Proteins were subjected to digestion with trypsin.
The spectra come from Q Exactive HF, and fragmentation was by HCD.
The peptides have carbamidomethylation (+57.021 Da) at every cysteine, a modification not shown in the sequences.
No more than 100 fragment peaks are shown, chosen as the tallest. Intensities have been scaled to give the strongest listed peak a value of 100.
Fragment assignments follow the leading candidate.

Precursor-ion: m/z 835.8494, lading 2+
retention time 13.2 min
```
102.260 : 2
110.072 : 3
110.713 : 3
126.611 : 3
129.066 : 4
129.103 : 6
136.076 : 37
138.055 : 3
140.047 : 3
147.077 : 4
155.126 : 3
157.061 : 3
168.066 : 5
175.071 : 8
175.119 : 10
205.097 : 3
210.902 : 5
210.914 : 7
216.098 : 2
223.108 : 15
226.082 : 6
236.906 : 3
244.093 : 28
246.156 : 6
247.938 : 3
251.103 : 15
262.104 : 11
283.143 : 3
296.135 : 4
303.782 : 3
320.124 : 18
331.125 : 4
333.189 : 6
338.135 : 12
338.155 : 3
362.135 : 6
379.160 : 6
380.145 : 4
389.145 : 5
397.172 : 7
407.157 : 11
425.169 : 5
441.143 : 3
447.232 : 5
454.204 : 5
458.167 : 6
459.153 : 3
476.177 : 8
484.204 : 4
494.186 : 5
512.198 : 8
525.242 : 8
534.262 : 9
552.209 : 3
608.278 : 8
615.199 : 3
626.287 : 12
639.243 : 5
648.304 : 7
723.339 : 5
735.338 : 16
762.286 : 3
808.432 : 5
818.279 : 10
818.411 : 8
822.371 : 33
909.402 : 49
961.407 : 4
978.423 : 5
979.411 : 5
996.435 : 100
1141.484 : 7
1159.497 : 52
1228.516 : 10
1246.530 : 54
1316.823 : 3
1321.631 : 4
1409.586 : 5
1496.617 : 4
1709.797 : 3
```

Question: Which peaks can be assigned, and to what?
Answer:
ion	m/z
Y immonium	136.076
a2	147.077
b2-H2O	157.061
b2	175.071
y1	175.119
int(SY-CO)	223.108
b3-H2O	244.093
y2	246.156
int(SY)	251.103
b3	262.104
int(SSY-H2O)	320.124
y3	333.189
int(SSY)	338.135
a4	397.172
b4-H2O	407.157
b4	425.169
y4	447.232
a5	484.204
b5-H2O	494.186
b5	512.198
y5	534.262
y6	648.304
y7	735.338
y8	822.371
y9	909.402
y10-H2O	978.423
y10-NH3	979.411
y10	996.435
y11-H2O	1141.484
y11	1159.497
y12-H2O	1228.516
y12	1246.530
y13	1409.586
y14	1496.617

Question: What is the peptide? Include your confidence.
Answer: SSSYSYSSSSNSNSAR
Conf.: very high, 99%

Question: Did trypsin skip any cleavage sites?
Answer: None present.

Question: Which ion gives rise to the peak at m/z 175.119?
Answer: The peak at m/z 175.119 is assigned to y1, which represents the last residue (R), charge 1+.

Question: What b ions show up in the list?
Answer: b2, b3, b4 and b5.